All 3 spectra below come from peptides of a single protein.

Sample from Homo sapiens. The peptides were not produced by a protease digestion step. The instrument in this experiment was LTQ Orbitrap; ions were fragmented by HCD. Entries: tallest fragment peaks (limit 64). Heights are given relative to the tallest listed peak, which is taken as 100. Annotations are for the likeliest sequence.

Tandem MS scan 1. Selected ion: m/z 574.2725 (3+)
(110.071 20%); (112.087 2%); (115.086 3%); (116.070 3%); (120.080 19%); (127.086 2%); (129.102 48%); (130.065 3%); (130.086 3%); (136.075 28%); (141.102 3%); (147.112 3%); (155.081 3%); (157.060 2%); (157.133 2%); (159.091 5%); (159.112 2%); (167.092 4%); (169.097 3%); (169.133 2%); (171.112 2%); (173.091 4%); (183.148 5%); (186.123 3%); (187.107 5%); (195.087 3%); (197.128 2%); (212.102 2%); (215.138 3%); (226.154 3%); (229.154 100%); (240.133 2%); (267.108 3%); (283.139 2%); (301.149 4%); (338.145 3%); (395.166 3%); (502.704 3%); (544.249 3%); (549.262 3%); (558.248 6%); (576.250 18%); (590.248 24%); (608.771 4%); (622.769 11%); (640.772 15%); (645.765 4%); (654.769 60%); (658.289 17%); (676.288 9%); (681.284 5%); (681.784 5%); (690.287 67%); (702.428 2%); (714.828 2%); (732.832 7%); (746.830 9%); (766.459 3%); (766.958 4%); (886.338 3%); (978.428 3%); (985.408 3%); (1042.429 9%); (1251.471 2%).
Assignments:
229.154  y(2) +PL
186.123  b(2) +KG
301.149  b(3) +D
549.262  b(5) +TF
886.338  b(8) +SCM[+15.9949]
985.408  b(9) +V
1042.429  b(10) +G
590.248  b(11) 2+ +H
654.769  b(12) 2+ +E
690.287  b(13) 2+ +A
746.830  b(14) 2+ +L
169.097  b(2)-NH3
283.139  b(3)-H2O
978.428  b(10)-CH4SO
645.765  b(12)-H2O 2+
681.284  b(13)-H2O 2+
167.092  int GH-CO
195.087  int GH
267.108  int HE
338.145  int HEA
395.166  int GHEA
110.071  immonium H
120.080  immonium F
681.784  b(13)-H2O 2+ iso1
First choice: KGDTFSCM[+15.9949]VGHEALPL (prob. 99%)

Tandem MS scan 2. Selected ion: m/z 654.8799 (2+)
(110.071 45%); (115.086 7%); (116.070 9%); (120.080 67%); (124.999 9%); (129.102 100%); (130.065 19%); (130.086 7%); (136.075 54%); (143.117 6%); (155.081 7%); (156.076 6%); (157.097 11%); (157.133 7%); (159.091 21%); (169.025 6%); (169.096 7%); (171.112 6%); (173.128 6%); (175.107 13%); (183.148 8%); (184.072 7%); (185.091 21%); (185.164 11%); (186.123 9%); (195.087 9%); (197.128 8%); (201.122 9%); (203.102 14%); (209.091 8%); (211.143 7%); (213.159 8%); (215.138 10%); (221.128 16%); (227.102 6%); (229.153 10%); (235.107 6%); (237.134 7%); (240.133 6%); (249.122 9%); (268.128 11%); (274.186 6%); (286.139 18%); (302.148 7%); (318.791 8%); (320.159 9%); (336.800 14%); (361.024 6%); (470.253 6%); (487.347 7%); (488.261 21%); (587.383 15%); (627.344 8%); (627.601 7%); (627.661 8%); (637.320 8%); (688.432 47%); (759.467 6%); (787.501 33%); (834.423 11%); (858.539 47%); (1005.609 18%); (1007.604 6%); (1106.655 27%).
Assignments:
274.186  y(2) +RV
587.383  y(5) +SIL
688.432  y(6) +T
787.501  y(7) +V
858.539  y(8) +A
1005.609  y(9) +F
1106.655  y(10) +T
203.102  b(2) +TT
185.091  b(2)-H2O
286.139  b(3)-H2O
175.107  a(2)
302.148  int TFA-H2O
320.159  int TFA
120.080  immonium F
First choice: TTTFAVTSILRV (prob. 99%)

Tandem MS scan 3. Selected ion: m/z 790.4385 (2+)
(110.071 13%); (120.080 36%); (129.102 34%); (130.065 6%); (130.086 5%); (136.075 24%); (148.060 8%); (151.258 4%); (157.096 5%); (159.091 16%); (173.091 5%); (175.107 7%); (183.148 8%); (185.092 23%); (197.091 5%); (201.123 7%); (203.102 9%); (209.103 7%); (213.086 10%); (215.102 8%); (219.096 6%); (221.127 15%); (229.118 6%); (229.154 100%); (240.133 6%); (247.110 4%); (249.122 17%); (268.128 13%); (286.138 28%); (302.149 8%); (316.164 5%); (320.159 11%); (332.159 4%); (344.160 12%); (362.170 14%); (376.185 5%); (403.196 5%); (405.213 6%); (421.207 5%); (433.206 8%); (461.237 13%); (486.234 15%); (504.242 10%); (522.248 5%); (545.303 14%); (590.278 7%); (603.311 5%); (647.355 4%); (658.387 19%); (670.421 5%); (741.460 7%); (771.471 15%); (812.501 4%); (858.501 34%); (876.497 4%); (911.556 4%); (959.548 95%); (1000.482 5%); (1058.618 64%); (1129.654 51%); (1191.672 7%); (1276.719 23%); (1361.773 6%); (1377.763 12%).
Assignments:
148.060  y(1) +E
219.096  y(2) +A
545.303  y(5) +RVA
658.387  y(6) +L
771.471  y(7) +I
858.501  y(8) +S
959.548  y(9) +T
1058.618  y(10) +V
1129.654  y(11) +A
1276.719  y(12) +F
1377.763  y(13) +T
203.102  b(2) +TT
522.248  b(5) +TFA
1191.672  b(11)
1361.773  b(13) +VA
185.092  b(2)-H2O
286.138  b(3)-H2O
433.206  b(4)-H2O
504.242  b(5)-H2O
603.311  b(6)-H2O
175.107  a(2)
201.123  int VT
221.127  int TF-CO
249.122  int TF
302.149  int TFA-H2O
320.159  int TFA
421.207  int TTFA
120.080  immonium F
First choice: TTTFAVTSILRVAAE (prob. 99%)

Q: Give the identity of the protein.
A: Immunoglobulin heavy constant alpha 1 (IGHA1, P01876).

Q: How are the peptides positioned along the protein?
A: TTTFAVTSILRV (289-300), TTTFAVTSILRVAAE (289-303), KGDTFSCMVGHEALPL (307-322).

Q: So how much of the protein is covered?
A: 31 of 398 residues (8%).